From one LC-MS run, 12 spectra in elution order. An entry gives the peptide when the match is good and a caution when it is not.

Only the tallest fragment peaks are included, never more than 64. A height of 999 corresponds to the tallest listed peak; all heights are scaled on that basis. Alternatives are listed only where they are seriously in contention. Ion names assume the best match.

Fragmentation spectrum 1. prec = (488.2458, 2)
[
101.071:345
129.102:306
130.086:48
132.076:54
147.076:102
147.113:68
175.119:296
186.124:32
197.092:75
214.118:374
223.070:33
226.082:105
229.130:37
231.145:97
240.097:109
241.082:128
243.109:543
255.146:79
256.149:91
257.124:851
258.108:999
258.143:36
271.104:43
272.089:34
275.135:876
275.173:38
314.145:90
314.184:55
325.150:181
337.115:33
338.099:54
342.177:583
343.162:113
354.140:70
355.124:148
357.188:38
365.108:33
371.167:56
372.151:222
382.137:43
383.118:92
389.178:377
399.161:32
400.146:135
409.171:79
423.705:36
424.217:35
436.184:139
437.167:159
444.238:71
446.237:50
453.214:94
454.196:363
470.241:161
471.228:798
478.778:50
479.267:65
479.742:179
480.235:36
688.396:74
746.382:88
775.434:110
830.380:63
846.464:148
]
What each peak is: no assignments
Assignment: none found

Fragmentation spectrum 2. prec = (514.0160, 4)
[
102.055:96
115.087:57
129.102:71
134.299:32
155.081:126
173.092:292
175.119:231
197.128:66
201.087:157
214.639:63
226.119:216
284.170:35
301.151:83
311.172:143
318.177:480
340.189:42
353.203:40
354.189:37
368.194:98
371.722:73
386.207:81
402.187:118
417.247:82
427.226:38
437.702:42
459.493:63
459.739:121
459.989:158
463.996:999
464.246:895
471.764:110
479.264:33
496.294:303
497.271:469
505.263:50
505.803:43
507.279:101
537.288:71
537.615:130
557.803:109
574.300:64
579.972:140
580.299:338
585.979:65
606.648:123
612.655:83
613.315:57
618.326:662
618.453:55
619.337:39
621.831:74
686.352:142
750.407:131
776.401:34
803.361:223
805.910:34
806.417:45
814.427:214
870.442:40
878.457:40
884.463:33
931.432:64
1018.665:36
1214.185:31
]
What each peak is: no assignments
Assignment: no peptide assigned

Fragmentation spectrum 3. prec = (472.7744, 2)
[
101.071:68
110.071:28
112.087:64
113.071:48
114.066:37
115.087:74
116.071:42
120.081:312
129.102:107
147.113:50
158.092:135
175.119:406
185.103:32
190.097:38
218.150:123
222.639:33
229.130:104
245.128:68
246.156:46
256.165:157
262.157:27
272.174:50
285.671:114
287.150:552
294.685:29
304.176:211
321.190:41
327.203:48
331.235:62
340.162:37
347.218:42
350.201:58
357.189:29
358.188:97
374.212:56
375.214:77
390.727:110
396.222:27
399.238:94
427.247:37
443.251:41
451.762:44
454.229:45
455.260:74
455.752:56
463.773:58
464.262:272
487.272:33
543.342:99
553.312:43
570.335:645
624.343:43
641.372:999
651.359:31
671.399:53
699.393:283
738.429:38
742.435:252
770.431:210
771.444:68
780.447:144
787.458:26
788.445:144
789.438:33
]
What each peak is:
y1 +R: 175.12
y2 +A: 246.16
y3 +Q: 374.21
y5 +PV: 570.34
y5²⁺: 285.67
y6 +A: 641.37
y6²⁺: 321.19
y7²⁺ +R: 399.24
b2 +FR: 304.18
b3 +A: 375.21
b6 +PVQ: 699.39
b6²⁺: 350.20
b7 +A: 770.43
y1-NH3: 158.09
y2-NH3: 229.13
y3-NH3: 357.19
y5-NH3: 553.31
y6-NH3: 624.34
y7-NH3: 780.45
y7-NH3²⁺: 390.73
b2-NH3: 287.15
b3-NH3: 358.19
a3: 347.22
a6: 671.40
a7: 742.44
parent-H2O²⁺: 463.77
parent-NH3²⁺: 464.26
int. APVQ: 396.22
Imm-Q: 101.07
Imm-R-NH3: 112.09
Imm-F: 120.08
Assignment: FRAPVQAR
Posterior probability: 85%
Other possibilities: none in contention
Intensity explained: 75%

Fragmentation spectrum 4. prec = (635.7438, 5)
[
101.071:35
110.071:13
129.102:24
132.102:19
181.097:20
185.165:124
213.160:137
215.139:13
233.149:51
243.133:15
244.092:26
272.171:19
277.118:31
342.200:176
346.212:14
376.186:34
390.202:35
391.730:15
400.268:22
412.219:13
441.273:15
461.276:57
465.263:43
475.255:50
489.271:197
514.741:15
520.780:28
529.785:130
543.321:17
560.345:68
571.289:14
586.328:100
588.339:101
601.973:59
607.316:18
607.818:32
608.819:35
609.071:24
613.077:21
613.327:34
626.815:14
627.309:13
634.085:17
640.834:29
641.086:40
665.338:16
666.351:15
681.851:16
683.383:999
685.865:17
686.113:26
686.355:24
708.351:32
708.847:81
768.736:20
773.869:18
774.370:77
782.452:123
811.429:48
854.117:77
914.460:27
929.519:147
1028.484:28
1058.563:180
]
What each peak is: no assignments
Assignment: no confident match

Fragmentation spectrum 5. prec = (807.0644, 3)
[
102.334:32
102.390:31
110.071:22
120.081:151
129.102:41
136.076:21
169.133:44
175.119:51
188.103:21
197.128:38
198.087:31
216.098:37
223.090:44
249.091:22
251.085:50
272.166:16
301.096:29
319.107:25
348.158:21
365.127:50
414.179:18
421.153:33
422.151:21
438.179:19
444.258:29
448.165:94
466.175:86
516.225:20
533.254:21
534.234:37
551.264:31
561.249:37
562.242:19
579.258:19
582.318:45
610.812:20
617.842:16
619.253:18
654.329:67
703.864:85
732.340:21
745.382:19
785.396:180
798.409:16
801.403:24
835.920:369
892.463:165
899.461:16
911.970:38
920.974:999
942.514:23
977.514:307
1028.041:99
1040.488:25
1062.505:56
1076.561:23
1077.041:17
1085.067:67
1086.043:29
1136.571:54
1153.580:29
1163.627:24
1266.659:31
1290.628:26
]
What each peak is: no assignments
Assignment: no confident match

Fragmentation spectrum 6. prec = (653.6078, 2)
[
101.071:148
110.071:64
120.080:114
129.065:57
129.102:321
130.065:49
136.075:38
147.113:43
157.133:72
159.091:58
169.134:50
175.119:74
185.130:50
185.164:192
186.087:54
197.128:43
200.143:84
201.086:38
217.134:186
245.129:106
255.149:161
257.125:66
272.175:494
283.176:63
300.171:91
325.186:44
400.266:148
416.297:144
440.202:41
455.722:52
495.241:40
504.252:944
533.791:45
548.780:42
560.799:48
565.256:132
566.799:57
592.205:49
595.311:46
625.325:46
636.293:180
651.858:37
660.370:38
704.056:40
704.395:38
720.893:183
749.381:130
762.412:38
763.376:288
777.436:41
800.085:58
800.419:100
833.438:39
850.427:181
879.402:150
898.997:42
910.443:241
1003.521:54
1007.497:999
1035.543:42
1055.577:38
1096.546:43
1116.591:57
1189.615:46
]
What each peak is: no assignments
Assignment: no peptide assigned
Several fragments fit a peptide of similar m/z: WLPFCEDLRK [z=2] - y1 147.11, b2 300.17, y3 416.30, y5 660.37, y6 763.38, y7 910.44, y8 1007.50

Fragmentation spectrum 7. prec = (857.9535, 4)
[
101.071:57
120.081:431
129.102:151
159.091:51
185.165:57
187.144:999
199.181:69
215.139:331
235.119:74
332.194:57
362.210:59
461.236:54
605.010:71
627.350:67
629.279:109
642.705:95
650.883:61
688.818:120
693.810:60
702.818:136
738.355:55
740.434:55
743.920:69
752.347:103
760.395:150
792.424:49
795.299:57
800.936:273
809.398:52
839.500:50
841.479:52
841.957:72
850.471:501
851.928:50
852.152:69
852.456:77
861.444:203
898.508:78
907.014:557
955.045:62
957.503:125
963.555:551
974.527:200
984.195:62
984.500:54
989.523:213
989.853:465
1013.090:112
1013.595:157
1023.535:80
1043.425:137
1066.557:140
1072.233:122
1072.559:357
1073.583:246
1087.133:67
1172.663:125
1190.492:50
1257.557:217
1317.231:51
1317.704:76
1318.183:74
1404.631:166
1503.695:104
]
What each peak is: no assignments
Assignment: unassigned

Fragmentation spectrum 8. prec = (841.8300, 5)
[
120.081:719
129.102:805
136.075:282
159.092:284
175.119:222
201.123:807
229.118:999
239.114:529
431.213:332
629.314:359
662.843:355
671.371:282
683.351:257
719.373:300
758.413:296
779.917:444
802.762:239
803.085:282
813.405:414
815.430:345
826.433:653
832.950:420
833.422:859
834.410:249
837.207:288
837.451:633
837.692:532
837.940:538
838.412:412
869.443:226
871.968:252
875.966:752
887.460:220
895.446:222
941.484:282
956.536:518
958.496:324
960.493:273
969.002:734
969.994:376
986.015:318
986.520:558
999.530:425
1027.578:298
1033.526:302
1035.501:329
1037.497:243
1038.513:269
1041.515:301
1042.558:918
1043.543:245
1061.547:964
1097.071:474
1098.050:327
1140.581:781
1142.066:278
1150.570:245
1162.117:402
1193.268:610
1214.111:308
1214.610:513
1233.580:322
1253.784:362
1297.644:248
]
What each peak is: no assignments
Assignment: no peptide assigned

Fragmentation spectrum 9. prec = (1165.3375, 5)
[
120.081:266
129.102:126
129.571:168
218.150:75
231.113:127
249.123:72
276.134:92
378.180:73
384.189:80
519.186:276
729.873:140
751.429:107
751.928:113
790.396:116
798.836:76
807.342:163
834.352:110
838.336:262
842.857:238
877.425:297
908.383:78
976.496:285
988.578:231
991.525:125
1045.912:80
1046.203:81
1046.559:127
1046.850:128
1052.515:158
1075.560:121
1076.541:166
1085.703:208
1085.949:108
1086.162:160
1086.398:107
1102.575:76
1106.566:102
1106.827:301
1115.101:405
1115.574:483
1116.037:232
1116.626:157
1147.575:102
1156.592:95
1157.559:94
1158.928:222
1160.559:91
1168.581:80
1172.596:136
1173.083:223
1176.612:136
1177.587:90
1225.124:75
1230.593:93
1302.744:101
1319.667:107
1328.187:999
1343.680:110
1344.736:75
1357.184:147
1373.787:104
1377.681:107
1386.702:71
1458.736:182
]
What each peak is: no assignments
Assignment: not identified

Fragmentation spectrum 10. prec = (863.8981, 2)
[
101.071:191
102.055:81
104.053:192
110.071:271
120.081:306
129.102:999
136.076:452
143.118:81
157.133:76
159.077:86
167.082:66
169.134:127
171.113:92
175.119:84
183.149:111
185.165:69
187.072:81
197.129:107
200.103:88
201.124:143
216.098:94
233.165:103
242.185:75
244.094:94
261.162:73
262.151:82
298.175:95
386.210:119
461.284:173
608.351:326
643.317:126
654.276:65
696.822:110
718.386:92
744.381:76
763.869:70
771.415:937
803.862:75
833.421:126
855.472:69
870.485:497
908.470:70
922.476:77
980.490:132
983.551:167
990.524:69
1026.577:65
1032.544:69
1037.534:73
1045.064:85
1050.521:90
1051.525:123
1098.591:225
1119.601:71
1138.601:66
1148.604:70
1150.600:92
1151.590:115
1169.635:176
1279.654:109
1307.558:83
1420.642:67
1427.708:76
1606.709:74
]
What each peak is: no assignments
Assignment: unknown

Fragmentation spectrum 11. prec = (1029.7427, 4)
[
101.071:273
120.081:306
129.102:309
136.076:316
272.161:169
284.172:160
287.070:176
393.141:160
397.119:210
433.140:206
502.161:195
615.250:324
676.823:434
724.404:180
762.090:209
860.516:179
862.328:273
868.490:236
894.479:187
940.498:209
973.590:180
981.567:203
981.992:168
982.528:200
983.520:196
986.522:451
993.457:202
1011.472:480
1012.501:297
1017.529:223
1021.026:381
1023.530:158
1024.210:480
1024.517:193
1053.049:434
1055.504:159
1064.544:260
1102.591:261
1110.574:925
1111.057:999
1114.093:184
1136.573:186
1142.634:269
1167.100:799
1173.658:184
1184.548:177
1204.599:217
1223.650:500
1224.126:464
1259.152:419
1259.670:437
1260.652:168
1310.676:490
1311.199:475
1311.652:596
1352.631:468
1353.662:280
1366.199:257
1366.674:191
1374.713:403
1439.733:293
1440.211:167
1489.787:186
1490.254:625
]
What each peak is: no assignments
Assignment: no reliable match

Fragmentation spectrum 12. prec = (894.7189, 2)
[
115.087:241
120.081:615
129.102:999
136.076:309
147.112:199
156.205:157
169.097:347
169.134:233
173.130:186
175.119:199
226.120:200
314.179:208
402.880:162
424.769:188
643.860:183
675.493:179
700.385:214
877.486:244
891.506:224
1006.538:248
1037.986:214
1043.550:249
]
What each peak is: no assignments
Assignment: no peptide assigned

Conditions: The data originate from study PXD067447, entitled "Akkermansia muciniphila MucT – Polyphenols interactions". Organism: Akkermansia muciniphila ATCC BAA-835. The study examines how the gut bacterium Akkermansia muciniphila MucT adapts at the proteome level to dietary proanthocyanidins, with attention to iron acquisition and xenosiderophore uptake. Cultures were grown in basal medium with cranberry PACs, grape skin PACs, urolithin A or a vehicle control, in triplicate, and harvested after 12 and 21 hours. Experimental condition: strain: MucT (ATCC BAA-835); material: cells; medium: basal medium; treatment: vehicle control; time: 21 h. For digestion, trypsin was used. Tandem mass spectra were obtained on Orbitrap Exploris 480 by means of HCD fragmentation.